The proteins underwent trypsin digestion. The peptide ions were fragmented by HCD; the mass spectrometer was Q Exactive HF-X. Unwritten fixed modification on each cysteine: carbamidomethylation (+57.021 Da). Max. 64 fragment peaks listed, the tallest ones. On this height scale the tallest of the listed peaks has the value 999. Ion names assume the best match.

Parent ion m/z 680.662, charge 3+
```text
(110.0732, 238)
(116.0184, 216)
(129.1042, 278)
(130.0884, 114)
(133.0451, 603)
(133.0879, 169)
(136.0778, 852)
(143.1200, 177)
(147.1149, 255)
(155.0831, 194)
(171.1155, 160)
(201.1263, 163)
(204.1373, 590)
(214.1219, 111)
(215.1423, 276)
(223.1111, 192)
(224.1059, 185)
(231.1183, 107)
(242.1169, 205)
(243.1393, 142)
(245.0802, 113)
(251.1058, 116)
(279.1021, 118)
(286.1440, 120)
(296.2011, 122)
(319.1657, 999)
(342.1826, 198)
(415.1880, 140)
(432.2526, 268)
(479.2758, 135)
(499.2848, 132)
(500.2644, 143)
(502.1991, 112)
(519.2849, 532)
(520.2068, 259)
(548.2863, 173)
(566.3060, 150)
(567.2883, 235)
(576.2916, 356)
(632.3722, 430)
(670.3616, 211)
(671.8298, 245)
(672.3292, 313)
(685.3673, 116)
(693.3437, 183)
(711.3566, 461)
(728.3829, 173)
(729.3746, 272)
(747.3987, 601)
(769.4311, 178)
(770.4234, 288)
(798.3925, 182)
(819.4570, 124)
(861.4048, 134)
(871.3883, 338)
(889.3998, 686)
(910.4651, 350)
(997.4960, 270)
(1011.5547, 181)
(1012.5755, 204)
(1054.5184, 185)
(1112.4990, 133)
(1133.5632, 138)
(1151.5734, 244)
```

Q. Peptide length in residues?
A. Residues: 18.

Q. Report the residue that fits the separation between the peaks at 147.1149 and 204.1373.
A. The difference is 57.0224, which corresponds to glycine (G), residue mass 57.0215.

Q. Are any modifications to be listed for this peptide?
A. Yes, the peptide is modified: deamidation on N16.

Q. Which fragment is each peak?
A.
mz,ion
147.11,y1
204.14,y2
319.17,y3
432.25,y4
519.28,y5
632.37,y6
747.40,y7
910.47,y8
997.50,y9
1054.52,y10
1151.57,y11
576.29,y11 2+
243.14,b2
566.31,b5
889.40,b7
861.40,b15 2+
129.10,y1-H2O
130.09,y1-NH3
1133.56,y11-H2O
567.29,y11-H2O 2+
548.29,b5-H2O
711.36,b6-H2O
871.39,b7-H2O
1112.50,b10-H2O
215.14,a2
155.08,internal PG
201.13,internal LS
223.11,internal SY-CO
224.11,internal PGS-H2O
242.12,internal PGS
251.11,internal SY
279.10,internal YD
286.14,internal IN(deam)G
110.07,Imm-H
133.05,Imm-C(cam)
136.08,Imm-Y

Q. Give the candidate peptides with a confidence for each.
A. EIVHSYCPGSYDLSIN(deam)GK
Confidence in the match: 99%
Alternatives: none in contention